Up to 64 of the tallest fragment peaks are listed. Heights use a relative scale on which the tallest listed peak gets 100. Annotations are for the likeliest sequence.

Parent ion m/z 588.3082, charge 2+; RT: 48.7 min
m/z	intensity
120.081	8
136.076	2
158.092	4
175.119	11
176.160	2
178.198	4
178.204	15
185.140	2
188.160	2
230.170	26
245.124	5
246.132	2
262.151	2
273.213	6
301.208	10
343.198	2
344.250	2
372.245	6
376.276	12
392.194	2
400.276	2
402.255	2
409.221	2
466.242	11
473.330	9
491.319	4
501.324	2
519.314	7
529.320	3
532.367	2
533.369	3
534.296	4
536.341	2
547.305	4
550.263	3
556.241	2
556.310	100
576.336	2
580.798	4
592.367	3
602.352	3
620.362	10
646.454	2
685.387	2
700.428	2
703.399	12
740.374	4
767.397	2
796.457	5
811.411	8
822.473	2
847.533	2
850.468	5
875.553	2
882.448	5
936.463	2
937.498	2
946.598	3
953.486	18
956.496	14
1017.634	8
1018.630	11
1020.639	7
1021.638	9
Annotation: imm(F) = 120.081, y1-NH3 = 158.092, y1 = 175.119, cleaved tag = 230.170, y2-NH3 = 245.124, y2 = 262.151, a1 = 273.213, b1 = 301.208, a2 = 344.250, b2 = 372.245, y3-NH3 = 392.194, y3 = 409.221, a3 = 491.319, b3 = 519.314, precursor-CH4SO(2+) = 556.310, a4 = 592.367, b4-H2O = 602.352, b4 = 620.362, b5-CH4SO = 703.399, y6-CH4SO = 740.374, b5 = 767.397, y7-CH4SO = 811.411, b6-CH4SO = 850.468, b7-CH4SO = 937.498
Candidates, best first:
1. [TMT6plex]-AAFTM[Oxidation]FSR, probability 0.99
Calculated mass: 1174.6008 Da; Backbone bonds with an ion: 7 of 7; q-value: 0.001; Protein match: Lysosomal protective protein (Ctsa, P16675); Location: 460-467; Measured neutral mass: 1174.602 Da

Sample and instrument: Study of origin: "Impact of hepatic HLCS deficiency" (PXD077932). The sample derives from Mus musculus. The sample: run type: fraction series; material: liver; genotype: Hlcs floxed; time: 24 h fasted; tmt mix: eGFP-injected control and iCre-injected Hlcs liver knockout; fraction: 7. Protein digestion was performed with trypsin. How were the spectra acquired? On Orbitrap Fusion Lumos, using HCD.